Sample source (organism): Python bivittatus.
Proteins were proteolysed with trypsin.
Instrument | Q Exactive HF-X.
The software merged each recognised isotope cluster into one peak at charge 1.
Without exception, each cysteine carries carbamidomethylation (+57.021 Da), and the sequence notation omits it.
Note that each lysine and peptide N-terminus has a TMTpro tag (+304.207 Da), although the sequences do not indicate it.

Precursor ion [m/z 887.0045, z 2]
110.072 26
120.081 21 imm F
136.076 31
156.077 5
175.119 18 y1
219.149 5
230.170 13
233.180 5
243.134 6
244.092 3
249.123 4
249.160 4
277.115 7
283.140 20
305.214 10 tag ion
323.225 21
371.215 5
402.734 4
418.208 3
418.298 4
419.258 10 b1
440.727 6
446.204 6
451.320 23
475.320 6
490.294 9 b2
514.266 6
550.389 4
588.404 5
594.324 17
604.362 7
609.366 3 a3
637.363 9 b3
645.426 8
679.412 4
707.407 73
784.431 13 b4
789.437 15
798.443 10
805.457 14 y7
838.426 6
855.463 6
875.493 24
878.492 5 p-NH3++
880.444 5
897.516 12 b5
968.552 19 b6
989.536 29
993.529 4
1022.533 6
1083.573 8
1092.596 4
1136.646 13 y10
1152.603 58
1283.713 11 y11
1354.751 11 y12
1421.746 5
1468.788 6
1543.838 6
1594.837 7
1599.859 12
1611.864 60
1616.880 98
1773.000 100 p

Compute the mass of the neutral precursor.
1771.994 Da, calculated as (m/z − 1.00728) × 2.

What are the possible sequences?
NAFFLAPSSFLVR, probability 0.99

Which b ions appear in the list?
b1, b2, b3, b4, b5 and b6.

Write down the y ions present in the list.
y1, y7, y10, y11 and y12.